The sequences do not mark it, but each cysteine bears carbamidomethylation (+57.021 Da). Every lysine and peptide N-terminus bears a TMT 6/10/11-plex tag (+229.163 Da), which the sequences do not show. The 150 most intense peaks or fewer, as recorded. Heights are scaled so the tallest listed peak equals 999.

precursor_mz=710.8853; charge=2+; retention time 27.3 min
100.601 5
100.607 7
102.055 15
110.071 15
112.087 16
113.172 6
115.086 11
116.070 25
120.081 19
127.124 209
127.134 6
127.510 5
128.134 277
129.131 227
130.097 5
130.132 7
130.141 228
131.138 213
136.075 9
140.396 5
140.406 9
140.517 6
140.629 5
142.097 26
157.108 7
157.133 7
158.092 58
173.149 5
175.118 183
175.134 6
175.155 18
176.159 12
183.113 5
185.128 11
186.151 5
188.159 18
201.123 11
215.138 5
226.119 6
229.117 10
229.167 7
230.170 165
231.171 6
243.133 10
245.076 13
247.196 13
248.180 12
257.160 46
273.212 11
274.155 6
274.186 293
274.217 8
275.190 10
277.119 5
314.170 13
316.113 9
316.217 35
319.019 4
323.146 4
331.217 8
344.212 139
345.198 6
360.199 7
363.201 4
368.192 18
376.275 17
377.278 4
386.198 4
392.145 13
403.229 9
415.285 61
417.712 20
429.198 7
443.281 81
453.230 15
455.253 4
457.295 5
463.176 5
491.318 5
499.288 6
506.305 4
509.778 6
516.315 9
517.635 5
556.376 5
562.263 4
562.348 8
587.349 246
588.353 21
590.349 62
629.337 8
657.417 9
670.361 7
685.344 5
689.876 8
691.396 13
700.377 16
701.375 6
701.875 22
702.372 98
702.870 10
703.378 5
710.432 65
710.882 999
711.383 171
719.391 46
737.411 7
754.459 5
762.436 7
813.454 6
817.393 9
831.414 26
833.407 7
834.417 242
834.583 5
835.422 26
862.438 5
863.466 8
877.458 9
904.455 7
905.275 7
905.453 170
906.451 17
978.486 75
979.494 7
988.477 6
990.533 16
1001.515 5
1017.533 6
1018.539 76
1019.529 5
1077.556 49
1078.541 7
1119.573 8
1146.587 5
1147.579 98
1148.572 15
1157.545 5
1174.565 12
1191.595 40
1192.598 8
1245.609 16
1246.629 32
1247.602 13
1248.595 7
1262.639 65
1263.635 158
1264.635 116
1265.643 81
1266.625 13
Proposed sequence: NVFEN(+0.98)ALEVR (0.99)
Modified residues: deamidation on N5
Elemental formula: C60[13C]4H102N15[15N]O20
Precursor error: -0.0 ppm
Backbone bonds with an ion: 9 of 9
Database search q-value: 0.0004
Observed mass: 1419.756 Da
Order not shown by the fragments: none
Assignments: immonium E 102.055 | immonium R-NH3 112.087 | immonium F 120.081 | reporter ion 127.124 | reporter ion 127.134 | reporter ion 128.134 | reporter ion 129.131 | reporter ion 130.132 | reporter ion 130.141 | reporter ion 131.138 | y1-H2O 157.108 | int(AL-CO) 157.133 | y1-NH3 158.092 | y1 175.118 | int(AL) 185.128 | int(EV-CO) 201.123 | int(LE-CO) 215.138 | int(EV) 229.117 | tag ion 230.170 | tag ion isotope 231.171 | int(LE) 243.133 | int(EN(+0.98)) 245.076 | y2-NH3 257.160 | y2 274.186 | y2 isotope 275.190 | int(FE) 277.119 | int(ALE) 314.170 | int(EN(+0.98)A) 316.113 | a1 316.217 | b1 344.212 | y3-NH3 386.198 | int(FEN(+0.98)) 392.145 | y3 403.229 | a2 415.285 | int(EN(+0.98)AL) 429.198 | b2 443.281 | y4-NH3 499.288 | y4 516.315 | a3 562.348 | y5 587.349 | y5 isotope 588.353 | b3 590.349 | y6-NH3 685.344 | a4 691.396 | precursor-H2O²⁺ 701.875 | y6 702.372 | y6 isotope 703.378 | precursor²⁺ 710.882 | precursor²⁺ isotope 711.383 | b4 719.391 | b5-NH3 817.393 | y7 831.414 | b5 834.417 | b5 isotope 835.422 | a6 877.458 | b6 905.453 | b6 isotope 906.451 | y8 978.486 | y8 isotope 979.494 | b7-NH3 1001.515 | b7 1018.539 | y9 1077.556 | b8 1147.579

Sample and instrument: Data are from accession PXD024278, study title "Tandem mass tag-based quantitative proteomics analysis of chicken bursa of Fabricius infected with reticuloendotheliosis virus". Material from Gallus gallus was analysed. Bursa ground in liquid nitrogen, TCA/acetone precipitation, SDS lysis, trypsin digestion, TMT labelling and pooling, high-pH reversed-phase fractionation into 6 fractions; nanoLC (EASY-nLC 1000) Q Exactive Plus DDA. Recorded for this sample: strain: specific-pathogen-free chicken; material: bursa of Fabricius; fraction: 5. Cleavage enzyme: trypsin. Instrument: Q Exactive Plus; fragmentation: HCD.